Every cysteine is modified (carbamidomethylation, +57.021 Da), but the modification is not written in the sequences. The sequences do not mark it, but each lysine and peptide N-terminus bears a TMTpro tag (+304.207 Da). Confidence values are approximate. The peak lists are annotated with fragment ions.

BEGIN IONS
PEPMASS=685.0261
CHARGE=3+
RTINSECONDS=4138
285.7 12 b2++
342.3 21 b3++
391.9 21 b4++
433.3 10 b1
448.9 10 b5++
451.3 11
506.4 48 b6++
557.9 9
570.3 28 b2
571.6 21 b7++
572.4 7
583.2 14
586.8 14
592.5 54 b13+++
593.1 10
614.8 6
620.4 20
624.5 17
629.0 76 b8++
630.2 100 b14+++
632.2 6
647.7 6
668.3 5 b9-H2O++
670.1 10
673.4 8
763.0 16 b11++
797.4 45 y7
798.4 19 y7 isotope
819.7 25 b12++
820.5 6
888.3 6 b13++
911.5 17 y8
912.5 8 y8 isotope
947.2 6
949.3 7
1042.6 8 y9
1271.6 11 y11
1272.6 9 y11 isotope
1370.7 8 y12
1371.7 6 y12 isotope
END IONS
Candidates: {"QHIVNDMNPGNLHLF": 0.99}
Calculated mass: 2052.0536 Da; Error: +1.4 ppm; Share of listed intensity explained: 79%; Bonds covered: 12 of 14; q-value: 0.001; Source protein: Protein NDRG1 (NDRG1, Q92597); Protein's organism: Homo sapiens; Termini: one end was not made by the enzyme

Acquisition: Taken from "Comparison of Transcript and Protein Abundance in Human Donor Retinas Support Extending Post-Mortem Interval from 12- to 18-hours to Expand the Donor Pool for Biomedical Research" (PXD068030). organism=Homo sapiens. Proteolytic enzyme: trypsin. Data were collected with CID fragmentation on Orbitrap Eclipse. Expect fragment mass errors of up to 0.5 m/z.